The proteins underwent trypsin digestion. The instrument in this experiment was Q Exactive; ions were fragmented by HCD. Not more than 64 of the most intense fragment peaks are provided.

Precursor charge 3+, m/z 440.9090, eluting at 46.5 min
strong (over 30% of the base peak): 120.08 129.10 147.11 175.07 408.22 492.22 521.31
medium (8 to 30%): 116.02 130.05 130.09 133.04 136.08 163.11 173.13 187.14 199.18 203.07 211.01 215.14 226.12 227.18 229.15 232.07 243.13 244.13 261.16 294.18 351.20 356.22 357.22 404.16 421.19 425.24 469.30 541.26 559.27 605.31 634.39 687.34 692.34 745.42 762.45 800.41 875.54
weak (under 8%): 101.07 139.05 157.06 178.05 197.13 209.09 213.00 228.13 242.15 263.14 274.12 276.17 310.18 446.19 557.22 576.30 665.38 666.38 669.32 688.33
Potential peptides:
  DSDKLQLIGGFK | 0.99
PTMs: none | Formula: C59H97N15O19 | Calculated mass: 1319.7085 Da | Precursor error: -2.5 ppm | Bonds covered: 9 of 11 | Stretches of unproven order: D1-S2, D3-K4
Marked peaks: 101.07: imm. Q; 120.08: imm. F; 129.10: y1-H2O; 130.09: y1-NH3; 147.11: y1; 175.07: a2; 203.07: b2; 228.13: internal IGG; 242.15: internal LQ; 244.13: internal DK; 261.16: y5 2+; 276.17: y2-H2O; 294.18: y2; 351.20: y3; 357.22: internal DKL; 408.22: y4; 446.19: b4; 521.31: y5; 541.26: b5-H2O; 559.27: b5; 634.39: y6; 669.32: b6-H2O; 687.34: b6; 745.42: y7-NH3; 762.45: y7; 800.41: b7; 875.54: y8
Probably co-isolated: ILELC(cam)SIAC(cam)NK, charge 3, m/z 440.89; its peaks: 227.18: b2; 356.22: b3; 421.19: y3; 469.30: b4; 492.22: y4; 605.31: y5; 692.34: y6